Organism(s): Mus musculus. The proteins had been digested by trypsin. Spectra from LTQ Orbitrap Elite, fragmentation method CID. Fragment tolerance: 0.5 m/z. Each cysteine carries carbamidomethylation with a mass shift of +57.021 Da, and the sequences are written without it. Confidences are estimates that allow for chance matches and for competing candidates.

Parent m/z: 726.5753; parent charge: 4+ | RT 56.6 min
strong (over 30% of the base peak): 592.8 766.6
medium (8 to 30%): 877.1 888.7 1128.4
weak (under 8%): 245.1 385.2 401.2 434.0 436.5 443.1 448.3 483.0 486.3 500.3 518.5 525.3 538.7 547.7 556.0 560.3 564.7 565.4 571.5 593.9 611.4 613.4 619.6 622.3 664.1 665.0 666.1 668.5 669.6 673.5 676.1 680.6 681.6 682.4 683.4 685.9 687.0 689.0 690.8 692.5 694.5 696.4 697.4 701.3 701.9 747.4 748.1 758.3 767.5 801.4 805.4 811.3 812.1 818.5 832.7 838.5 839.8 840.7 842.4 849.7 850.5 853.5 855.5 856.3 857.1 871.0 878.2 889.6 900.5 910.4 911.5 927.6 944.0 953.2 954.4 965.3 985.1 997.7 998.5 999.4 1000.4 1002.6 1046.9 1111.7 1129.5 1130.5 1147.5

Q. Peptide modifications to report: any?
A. Yes, namely oxidation on M11.

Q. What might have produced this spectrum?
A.
- DCDCLHVVEPM(ox)PVRGPDVEAYCLR: 99%

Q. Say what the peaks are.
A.
* 500.3 = b8++
* 592.8 = y15+++
* 611.4 = y4
* 613.4 = b10++
* 668.5 = y11++
* 682.4 = y5
* 683.4 = y5 13C
* 687.0 = b11++
* 701.9 = y18+++
* 766.6 = y13++
* 811.3 = y6
* 812.1 = y6 13C
* 839.8 = y14++
* 877.1 = y22+++
* 888.7 = y15++
* 900.5 = b7
* 910.4 = y7
* 911.5 = y7 13C
* 944.0 = y16-H2O++
* 953.2 = y16++
* 999.4 = b8
* 1000.4 = b8 13C
* 1002.6 = y17++
* 1128.4 = b9
* 1129.5 = b9 13C

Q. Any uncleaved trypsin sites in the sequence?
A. Count: 1. Location: after R14.

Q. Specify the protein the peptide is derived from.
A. Transmembrane protein 9B (Tmem9b, Q9JJR8), residues 66 to 89.

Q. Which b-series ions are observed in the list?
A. b7, b8, b9, b10 and b11.

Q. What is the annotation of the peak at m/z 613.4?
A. Peak m/z 613.4 -> b10++: the first 10 residues (DCDCLHVVEP), charge 2+.